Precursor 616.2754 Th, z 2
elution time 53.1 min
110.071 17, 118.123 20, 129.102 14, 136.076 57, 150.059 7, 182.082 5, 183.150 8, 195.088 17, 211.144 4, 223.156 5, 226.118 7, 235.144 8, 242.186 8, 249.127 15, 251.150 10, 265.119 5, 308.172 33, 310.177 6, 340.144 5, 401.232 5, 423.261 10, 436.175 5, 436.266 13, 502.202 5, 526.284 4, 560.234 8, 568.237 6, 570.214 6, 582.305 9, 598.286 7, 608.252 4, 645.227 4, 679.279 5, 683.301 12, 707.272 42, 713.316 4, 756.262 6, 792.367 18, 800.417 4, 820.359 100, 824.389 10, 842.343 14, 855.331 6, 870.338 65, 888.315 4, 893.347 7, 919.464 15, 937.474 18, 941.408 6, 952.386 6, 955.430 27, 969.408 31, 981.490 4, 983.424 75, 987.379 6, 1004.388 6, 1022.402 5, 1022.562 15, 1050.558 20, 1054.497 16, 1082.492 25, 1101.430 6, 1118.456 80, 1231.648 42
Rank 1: LPQNDDHYVM [almost certain, 99%]
Formula: C53H78N14O18S; Share of listed intensity explained: 52%; Bonds covered: 7 of 9; Neutral mass: 1230.536 Da; Order not shown by the fragments: N4-D6
Peak labels: 110.071 -> H immonium, 136.076 -> Y immonium, 150.059 -> y1, 183.150 -> a2, 211.144 -> b2, 226.118 -> internal-PQ, 249.127 -> y2, 502.202 -> y8-H2O++, 570.214 -> internal-PQNDD, 683.301 -> b6, 707.272 -> internal-PQNDDH, 792.367 -> a7, 820.359 -> b7, 893.347 -> y7, 955.430 -> a8, 983.424 -> b8, 1004.388 -> y8-NH3, 1054.497 -> a9, 1082.492 -> b9, 1101.430 -> y9-NH3, 1118.456 -> y9

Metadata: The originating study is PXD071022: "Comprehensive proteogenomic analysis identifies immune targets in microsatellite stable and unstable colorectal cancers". The sample was obtained from Homo sapiens. Sample conditions: material: primary tumor tissue (large intestine); clinical group: colorectal adenocarcinoma; extract: HLA class I peptides (W6/32 immunoprecipitation). Protease digestion: not performed. Measurements were performed with Orbitrap Ascend as the instrument.